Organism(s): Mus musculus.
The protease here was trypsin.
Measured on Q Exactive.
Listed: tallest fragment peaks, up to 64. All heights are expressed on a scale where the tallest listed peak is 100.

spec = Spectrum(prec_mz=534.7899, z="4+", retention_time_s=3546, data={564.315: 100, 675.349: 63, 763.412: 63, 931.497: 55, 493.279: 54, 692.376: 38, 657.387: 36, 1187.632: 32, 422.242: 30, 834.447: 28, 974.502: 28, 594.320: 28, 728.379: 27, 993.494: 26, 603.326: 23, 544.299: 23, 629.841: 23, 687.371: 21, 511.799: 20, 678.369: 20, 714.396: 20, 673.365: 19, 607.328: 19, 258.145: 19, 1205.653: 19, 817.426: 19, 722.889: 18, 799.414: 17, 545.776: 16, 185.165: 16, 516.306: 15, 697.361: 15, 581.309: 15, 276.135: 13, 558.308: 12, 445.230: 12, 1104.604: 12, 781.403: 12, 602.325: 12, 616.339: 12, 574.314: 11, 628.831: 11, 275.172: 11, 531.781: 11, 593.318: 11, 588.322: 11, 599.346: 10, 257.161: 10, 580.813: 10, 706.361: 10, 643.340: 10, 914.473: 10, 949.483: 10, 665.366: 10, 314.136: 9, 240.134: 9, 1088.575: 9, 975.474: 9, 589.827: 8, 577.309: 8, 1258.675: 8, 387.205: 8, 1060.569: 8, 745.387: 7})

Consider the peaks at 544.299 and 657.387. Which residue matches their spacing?
Gap: 113.088 | Match: leucine or isoleucine (L/I) | Residue mass: 113.084

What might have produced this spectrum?
1. VLGHHLGKDFTPAAQAAFQK (99%)

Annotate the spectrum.
a2: 185.17
internal PAA: 240.13
y2-H2O: 257.16
y2-NH3: 258.15
y2: 275.17
internal FQ: 276.14
y3: 422.24
internal LGHH: 445.23
y4: 493.28
a5: 516.31
b5: 544.30
y5: 564.32
y16+++: 577.31
y11-H2O++: 581.31
b11-H2O++: 594.32
b11++: 603.33
b12-NH3++: 643.34
b6: 657.39
y6-NH3: 675.35
b13-H2O++: 678.37
b13++: 687.37
y6: 692.38
b14++: 722.89
y7: 763.41
y8-NH3: 817.43
y8: 834.45
y9-NH3: 914.47
y9: 931.50
b10: 1104.60
b11-H2O: 1187.63
b11: 1205.65

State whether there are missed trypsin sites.
After K8; 1 in total.

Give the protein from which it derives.
Hemoglobin subunit beta-2 (Hbb-b2, P02089), residues 114 to 133; it is shared, with other genes numbering 5.

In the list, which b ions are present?
b5, b6, b10, b11, b13 and b14.

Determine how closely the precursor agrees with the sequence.
Using the theoretical m/z of 534.7892, one obtains an error of +1.3 ppm.